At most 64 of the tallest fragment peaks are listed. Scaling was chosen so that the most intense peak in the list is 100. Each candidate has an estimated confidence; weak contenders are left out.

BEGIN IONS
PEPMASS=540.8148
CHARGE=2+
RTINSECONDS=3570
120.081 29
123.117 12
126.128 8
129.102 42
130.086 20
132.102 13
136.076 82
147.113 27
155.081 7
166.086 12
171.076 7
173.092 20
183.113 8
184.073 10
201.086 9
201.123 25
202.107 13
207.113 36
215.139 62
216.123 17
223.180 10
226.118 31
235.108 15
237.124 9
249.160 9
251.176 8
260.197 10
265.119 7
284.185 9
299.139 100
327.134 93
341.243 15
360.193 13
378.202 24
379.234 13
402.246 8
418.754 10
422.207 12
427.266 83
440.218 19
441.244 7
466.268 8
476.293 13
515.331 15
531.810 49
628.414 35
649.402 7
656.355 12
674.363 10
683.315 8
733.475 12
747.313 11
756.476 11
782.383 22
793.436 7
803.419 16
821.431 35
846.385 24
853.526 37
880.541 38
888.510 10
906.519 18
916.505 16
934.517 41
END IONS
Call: EAFVRAFLK (99%)
Mass error: +2.1 ppm
Backbone bonds with an ion: 6 of 8
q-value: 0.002
Peak assignments:
immonium F	120.081
y1-18	129.102
y1-17	130.086
y1	147.113
a2	173.092
b2	201.086
y2	260.197
y8^2	476.293
precursor-18^2	531.810
b6-18	656.355
b6	674.363
y6	733.475
a7	793.436
b7-18	803.419
b7	821.431
y7	880.541
a8	906.519
b8-18	916.505
b8	934.517

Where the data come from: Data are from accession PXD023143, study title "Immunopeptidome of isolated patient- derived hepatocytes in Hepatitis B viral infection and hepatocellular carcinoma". Sample source (organism): Homo sapiens. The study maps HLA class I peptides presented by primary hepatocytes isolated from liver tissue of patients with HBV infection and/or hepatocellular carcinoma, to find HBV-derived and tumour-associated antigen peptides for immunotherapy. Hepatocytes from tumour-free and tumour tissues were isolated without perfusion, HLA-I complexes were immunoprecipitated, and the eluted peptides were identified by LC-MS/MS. The sample: extract: HLA-I bound peptides (immunoprecipitation). Keep in mind that nobody digested this sample with a protease before measuring it. The mass spectrometer used was Orbitrap Fusion Lumos, with HCD as the fragmentation method.